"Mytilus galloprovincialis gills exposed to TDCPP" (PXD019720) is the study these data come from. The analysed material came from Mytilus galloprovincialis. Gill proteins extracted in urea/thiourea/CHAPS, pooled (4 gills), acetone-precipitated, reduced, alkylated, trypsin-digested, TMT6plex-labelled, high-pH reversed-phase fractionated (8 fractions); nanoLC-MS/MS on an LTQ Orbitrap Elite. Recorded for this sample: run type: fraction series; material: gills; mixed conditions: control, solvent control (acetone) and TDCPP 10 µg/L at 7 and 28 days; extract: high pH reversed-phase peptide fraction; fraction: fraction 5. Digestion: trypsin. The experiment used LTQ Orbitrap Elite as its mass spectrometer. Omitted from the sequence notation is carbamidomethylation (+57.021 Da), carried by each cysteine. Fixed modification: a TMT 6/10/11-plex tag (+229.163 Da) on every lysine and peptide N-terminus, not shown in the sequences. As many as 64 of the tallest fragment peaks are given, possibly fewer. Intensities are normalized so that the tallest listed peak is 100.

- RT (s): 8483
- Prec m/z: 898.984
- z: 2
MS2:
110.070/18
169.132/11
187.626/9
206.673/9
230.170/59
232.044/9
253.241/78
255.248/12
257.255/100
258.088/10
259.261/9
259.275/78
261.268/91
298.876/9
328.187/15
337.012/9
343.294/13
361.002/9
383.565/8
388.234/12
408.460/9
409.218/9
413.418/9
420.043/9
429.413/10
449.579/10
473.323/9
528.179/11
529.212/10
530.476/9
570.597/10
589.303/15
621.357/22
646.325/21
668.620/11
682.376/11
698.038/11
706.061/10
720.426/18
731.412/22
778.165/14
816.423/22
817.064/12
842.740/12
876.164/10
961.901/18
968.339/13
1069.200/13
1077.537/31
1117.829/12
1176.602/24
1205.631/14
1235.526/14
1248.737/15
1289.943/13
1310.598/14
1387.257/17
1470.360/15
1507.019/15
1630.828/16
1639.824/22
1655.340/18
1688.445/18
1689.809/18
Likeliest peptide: TEEGLGFNVMGGK, probable
Modifications: only the fixed ones | Molecular formula: C73[13C]8H131N17[15N]2O24S | Calculated mass: 1795.9544 Da | Share of listed intensity explained: 18% | Bonds covered: 5 of 12 | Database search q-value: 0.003 | From protein: Protein lin-7 homolog (MGAL_10B090733, A0A8B6GKF6) | Order taken from the database: T1-E3, L5-G6, F7-N8, M10-K13
Interpreted peaks: 230.170 -> cleaved tag, 409.218 -> y6-NH3 2+, 589.303 -> b3, 621.357 -> y4, 646.325 -> b4, 720.426 -> y5, 816.423 -> b6, 1077.537 -> b8, 1176.602 -> b9